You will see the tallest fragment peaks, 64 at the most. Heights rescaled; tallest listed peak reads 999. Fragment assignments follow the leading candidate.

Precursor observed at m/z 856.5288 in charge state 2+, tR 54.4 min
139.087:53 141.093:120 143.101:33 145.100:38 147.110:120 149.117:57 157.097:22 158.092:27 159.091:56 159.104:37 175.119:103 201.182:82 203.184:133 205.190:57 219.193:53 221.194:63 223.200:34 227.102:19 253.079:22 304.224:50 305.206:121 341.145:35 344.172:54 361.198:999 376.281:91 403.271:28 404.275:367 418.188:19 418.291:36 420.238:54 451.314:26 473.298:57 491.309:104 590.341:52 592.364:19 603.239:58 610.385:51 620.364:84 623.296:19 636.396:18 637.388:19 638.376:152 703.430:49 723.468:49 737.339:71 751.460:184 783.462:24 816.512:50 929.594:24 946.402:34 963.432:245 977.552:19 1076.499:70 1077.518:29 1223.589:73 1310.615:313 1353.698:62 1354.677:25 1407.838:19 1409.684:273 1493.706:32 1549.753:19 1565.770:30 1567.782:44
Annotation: {"y1+": 451.314, "y3+": 636.396, "y4+": 783.462, "b1+": 420.238, "b3+": 590.341, "b4+": 703.430, "b5+": 816.512, "b6+": 929.594}
Sequences that fit:
  [iTRAQ8plex]-DAVLLIFANK[iTRAQ8plex] [strong]
Chemical formula: C66[13C]14H134N18[15N]2O20 | Mass error: -3.7 ppm | Bonds covered: 7 of 9 | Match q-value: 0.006 | Precursor neutral mass: 1711.043 Da
Further peaks fit a co-eluting peptide: [iTRAQ8plex]-VSFLPENFDWR (2+), giving y1+ 175.119, y2+ 361.198, b2+ 491.309, y4+ 623.296, b3+ 638.376, b4+ 751.460, y7+ 963.432, b6+ 977.552, y10+ 1310.615, b9+ 1353.698

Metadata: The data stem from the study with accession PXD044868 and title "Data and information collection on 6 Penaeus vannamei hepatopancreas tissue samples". The sample analysed here came from Penaeus vannamei. Sample details: material: hepatopancreas; treatment: white spot syndrome virus infection; time: 12 h post infection. Digestion of the proteins employed trypsin. Which instrument? Q Exactive HF.